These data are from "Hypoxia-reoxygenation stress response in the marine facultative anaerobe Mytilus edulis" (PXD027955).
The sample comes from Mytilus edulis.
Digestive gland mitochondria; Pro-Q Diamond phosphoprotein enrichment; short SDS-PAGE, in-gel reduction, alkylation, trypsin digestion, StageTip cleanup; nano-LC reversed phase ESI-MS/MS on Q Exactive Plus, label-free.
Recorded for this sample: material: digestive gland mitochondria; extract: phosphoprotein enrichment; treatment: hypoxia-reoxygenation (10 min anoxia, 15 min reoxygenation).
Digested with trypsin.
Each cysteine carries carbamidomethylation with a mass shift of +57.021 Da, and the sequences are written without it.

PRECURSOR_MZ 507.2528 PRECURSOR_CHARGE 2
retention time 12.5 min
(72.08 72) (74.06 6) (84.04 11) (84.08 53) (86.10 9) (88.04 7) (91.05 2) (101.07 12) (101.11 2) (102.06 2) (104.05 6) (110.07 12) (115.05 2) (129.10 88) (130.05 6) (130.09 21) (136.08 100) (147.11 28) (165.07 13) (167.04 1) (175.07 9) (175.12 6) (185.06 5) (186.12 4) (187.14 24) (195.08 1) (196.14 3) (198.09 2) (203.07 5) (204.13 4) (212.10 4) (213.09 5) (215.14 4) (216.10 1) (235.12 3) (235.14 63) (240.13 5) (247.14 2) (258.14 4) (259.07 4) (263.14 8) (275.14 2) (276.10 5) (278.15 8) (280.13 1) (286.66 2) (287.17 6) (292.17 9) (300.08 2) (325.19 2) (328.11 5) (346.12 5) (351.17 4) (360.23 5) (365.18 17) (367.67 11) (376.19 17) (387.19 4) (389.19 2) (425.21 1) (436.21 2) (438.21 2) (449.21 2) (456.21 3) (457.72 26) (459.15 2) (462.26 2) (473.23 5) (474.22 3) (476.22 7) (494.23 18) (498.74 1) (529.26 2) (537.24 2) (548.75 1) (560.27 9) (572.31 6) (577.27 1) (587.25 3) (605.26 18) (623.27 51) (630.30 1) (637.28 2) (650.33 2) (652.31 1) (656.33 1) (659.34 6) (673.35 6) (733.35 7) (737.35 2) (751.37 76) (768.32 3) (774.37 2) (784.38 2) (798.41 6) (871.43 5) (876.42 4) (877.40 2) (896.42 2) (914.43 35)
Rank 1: VYKEESMK
P(correct): 99%
Formula: C44H72N10O15S
Monoisotopic mass: 1012.4899 Da
Error: +1.1 ppm
Bonds covered: 7 of 7
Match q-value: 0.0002
Source protein: Large ribosomal subunit protein uL5 (MEDL_13007, A0A8S3QSS3)
Location: 147-154
Organism: Mytilus edulis
Order not shown by the fragments: none
Peak annotations:
147.11,y_1
278.15,y_2
365.18,y_3
494.23,y_4
623.27,y_5
751.37,y_6
376.19,y_6++
914.43,y_7
457.72,y_7++
263.14,b_2
129.10,y_1-H2O
130.09,y_1-NH3
476.22,y_4-H2O
605.26,y_5-H2O
733.35,y_6-H2O
367.67,y_6-NH3++
896.42,y_7-H2O
449.21,y_7-NH3++
235.14,a_2
498.74,prec-NH3++
240.13,int(KE-H2O)
258.14,int(KE)
292.17,int(YK)
328.11,int(EES-H2O)
346.12,int(EES)
387.19,int(KEE)
474.22,int(KEES)
72.08,immonium V
84.04,immonium E-H2O
84.08,immonium K-NH3
101.11,immonium K
102.06,immonium E
104.05,immonium M
136.08,immonium Y